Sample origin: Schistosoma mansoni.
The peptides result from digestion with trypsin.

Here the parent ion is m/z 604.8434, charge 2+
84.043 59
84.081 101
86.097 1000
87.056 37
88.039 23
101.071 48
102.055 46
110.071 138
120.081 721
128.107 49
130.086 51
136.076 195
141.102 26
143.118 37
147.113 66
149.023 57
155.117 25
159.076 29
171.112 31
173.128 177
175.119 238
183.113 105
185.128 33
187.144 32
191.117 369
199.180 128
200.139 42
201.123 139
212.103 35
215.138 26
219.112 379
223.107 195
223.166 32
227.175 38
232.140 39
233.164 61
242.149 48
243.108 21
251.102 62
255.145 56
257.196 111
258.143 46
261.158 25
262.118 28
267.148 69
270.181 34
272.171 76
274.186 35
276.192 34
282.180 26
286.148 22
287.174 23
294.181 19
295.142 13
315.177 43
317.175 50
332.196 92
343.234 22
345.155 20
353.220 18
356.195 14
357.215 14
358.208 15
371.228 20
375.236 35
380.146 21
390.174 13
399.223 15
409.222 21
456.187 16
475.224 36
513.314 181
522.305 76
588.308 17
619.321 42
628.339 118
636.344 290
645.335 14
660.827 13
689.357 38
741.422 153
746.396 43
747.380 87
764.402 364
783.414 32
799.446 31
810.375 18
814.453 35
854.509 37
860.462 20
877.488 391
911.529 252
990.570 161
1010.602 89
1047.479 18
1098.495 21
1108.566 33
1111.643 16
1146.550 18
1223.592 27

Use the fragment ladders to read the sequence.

Precursor: m/z 604.8434; charge: 2+; neutral mass: 1207.672 Da.

The y series is read from the C-terminus and starts from water plus a proton (19.018):
y1 175.119: +156.101 = R
y2 274.186: +99.067 = V
y3 375.236: +101.050 = T
y4 522.305: +147.069 = F
y5 636.344: +114.039 = N
y6 764.402: +128.058 = Q
y7 877.488: +113.086 = L/I
y8 990.570: +113.082 = L/I
Remainder from the last y ion to MH+: 218.11 = a gap (could be A + F, in either order)

b series read N-terminus first; origin at a proton (1.007):
b2 219.112: +218.105 = a gap (could be A + F, in either order)
b3 332.196: +113.084 = L/I

What the steps support is [gap 218.105]LLQNFTVR; they leave the rest open. L stands for leucine or isoleucine, which have the same mass.

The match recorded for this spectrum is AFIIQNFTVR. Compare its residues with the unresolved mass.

Gap 218.105 -> AF (218.106)
Calculated mass 1207.671 Da; observed 1207.672 Da.

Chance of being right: 99%
Fragment annotation:
84.043  imm(Q-NH3)
86.097  imm(L/I)
87.056  imm(N)
101.071  imm(Q)
120.081  imm(F)
173.128  internal TV-CO
175.119  y1
183.113  internal TV-H2O
191.117  a2
199.180  internal II-CO
201.123  internal TV
219.112  b2
227.175  internal II
233.164  internal FI-CO
242.149  internal IQ
243.108  internal QN
261.158  internal FI
262.118  internal NF
274.186  y2
332.196  b3
356.195  internal IQN
358.208  y3-NH3
375.236  y3
390.174  internal QNF
522.305  y4
619.321  y5-NH3
636.344  y5
746.396  y6-H2O
747.380  y6-NH3
764.402  y6
860.462  y7-NH3
877.488  y7
990.570  y8